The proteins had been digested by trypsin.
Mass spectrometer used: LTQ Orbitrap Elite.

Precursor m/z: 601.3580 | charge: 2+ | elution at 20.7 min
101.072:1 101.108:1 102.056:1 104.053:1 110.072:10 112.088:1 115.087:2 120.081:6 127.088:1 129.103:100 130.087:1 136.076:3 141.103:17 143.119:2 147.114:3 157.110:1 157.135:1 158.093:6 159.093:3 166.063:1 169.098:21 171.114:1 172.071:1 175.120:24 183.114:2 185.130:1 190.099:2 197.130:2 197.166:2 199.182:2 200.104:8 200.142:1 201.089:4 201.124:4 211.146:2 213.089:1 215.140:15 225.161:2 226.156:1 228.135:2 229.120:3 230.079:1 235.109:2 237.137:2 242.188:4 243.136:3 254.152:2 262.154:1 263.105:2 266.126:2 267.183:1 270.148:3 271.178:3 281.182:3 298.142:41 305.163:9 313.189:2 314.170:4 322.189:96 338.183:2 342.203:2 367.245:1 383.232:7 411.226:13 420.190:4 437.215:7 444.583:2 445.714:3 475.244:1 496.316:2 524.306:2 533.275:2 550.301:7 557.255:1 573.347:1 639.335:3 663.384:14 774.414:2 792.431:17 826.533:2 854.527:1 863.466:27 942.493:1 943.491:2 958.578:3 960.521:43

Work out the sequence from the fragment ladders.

With m/z 601.3580 and charge 2+, the precursor has a neutral mass of 1200.701 Da.

From a start of water plus a proton (19.018), the y ions read from the C-terminal end:
y1 175.120: +156.102 = R
y2 322.189: +147.069 = F
y3 437.215: +115.026 = D
y4 550.301: +113.086 = L/I
y5 663.384: +113.083 = L/I
y6 792.431: +129.047 = E
y7 863.466: +71.035 = A
y8 960.521: +97.055 = P
Step from the final y ion to the whole peptide (MH+): 241.19 = maybe K + L/I; order not shown

Partial sequence: [241.19]PAELLDFR. L is written for L/I.

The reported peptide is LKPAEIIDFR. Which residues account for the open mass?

241.19 Da is LK, whose residues add up to 241.179.
The whole peptide comes to 1200.687 Da, against 1200.701 measured.

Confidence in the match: 0.99
Marked peaks:
322.19 y2
960.52 y8
298.14 PAE internal
863.47 y7
175.12 y1
169.10 PA internal
792.43 y6
141.10 PA-CO internal
215.14 EI-CO internal
663.38 y5
411.23 PAEI internal
305.16 y2-NH3
550.30 y4
437.22 y3
120.08 immonium F
158.09 y1-NH3
201.09 AE internal
242.19 b2
420.19 y3-NH3
201.12 ID-CO internal
639.34 PAEIID internal
243.14 EI internal
229.12 ID internal
235.11 DF-CO internal
943.49 y8-NH3
225.16 b2-NH3
263.11 DF internal
533.28 y4-NH3
774.41 y6-H2O
342.20 IID internal
102.06 immonium E
112.09 immonium R-NH3
226.16 KP internal
157.11 y1-H2O
101.11 immonium K